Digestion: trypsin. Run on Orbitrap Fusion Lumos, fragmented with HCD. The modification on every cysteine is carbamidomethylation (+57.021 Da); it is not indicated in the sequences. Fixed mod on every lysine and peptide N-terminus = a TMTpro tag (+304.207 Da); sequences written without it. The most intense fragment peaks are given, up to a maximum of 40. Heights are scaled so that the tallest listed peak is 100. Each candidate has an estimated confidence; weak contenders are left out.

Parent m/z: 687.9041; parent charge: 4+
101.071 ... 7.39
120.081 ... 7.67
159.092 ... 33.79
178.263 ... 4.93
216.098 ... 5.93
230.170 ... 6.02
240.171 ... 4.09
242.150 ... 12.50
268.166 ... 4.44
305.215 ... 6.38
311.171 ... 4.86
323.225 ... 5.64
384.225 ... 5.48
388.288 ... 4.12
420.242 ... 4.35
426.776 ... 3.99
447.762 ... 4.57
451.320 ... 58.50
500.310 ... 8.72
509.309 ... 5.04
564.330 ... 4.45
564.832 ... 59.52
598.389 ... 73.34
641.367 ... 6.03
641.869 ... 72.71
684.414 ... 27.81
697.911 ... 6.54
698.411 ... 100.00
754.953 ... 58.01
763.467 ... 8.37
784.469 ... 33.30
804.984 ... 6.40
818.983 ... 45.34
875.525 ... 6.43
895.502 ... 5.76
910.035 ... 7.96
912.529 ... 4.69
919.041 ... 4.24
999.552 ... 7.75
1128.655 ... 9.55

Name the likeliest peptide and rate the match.
1) DKFEPGILQLSQWFK, firm, 99%

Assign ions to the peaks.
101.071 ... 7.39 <imm Q>
120.081 ... 7.67 <imm F>
159.092 ... 33.79 <imm W>
178.263 ... 4.93 <none>
216.098 ... 5.93 <int(SQ)>
230.170 ... 6.02 <none>
240.171 ... 4.09 <none>
242.150 ... 12.50 <int(LQ)>
268.166 ... 4.44 <int(PGI)>
305.215 ... 6.38 <tag ion>
311.171 ... 4.86 <none>
323.225 ... 5.64 <none>
384.225 ... 5.48 <y3-NH3^2>
388.288 ... 4.12 <none>
420.242 ... 4.35 <b1>
426.776 ... 3.99 <b2^2>
447.762 ... 4.57 <none>
451.320 ... 58.50 <y1>
500.310 ... 8.72 <b3^2>
509.309 ... 5.04 <int(PGILQ)>
564.330 ... 4.45 <none>
564.832 ... 59.52 <b4^2>
598.389 ... 73.34 <y2>
641.367 ... 6.03 <none>
641.869 ... 72.71 <b6^2>
684.414 ... 27.81 <none>
697.911 ... 6.54 <none>
698.411 ... 100.00 <b7^2>
754.953 ... 58.01 <b8^2>
763.467 ... 8.37 <none>
784.469 ... 33.30 <y3>
804.984 ... 6.40 <none>
818.983 ... 45.34 <b9^2>
875.525 ... 6.43 <b10^2>
895.502 ... 5.76 <y4-NH3>
910.035 ... 7.96 <b11-H2O^2>
912.529 ... 4.69 <y4>
919.041 ... 4.24 <b11^2>
999.552 ... 7.75 <y5>
1128.655 ... 9.55 <b4>